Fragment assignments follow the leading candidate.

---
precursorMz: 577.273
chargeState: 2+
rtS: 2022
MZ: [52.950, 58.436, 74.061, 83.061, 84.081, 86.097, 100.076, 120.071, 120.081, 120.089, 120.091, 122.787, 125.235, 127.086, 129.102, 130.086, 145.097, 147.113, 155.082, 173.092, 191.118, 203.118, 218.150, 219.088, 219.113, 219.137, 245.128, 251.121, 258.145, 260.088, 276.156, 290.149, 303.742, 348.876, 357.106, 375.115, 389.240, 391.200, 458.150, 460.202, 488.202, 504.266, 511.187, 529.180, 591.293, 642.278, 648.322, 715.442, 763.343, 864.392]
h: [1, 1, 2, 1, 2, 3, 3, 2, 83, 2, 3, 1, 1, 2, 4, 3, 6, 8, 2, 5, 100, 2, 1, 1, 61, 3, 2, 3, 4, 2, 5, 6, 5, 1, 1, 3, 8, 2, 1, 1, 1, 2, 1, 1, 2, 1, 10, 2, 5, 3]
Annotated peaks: y1 = 147.11 | y2 = 276.16 | y3 = 389.24 | y4 = 504.27 | y5 = 591.29 | y6 = 648.32 | y7 = 763.34 | y8 = 864.39 | b2 = 219.11 | b3 = 290.15 | b4 = 391.20 | y1-H2O = 129.10 | y1-NH3 = 130.09 | y2-H2O = 258.15 | a2 = 191.12 | int. AT-CO = 145.10 | int. AT-H2O = 155.08 | int. AT = 173.09 | int. DGS = 260.09 | int. DGSD = 375.12 | imm. T = 74.06 | imm. K-NH3 = 84.08 | imm. L/I = 86.10 | imm. F = 120.08
Likeliest peptide: AFATDGSDLEK
Chance of being right: 99%
PTMs: none | Molecular formula: C49H76N12O20 | Calculated mass: 1152.5299 Da | Share of listed intensity explained: 88% | Neutral mass: 1152.531 Da | Stretches of unproven order: A1-F2

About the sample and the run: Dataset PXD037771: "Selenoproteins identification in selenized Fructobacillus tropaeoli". organism=Fructobacillus tropaeoli. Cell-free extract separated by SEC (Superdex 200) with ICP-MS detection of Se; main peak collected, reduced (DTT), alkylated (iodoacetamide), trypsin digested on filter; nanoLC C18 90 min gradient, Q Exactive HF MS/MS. Recorded for this sample: strain: CRL 2034; material: cell-free extract; medium: MRSf; time: 24 h growth; extract: size-exclusion chromatography selenium peak fraction, trypsin digest. Enzyme: trypsin. Mass spectrometer Q Exactive HF, fragmentation HCD.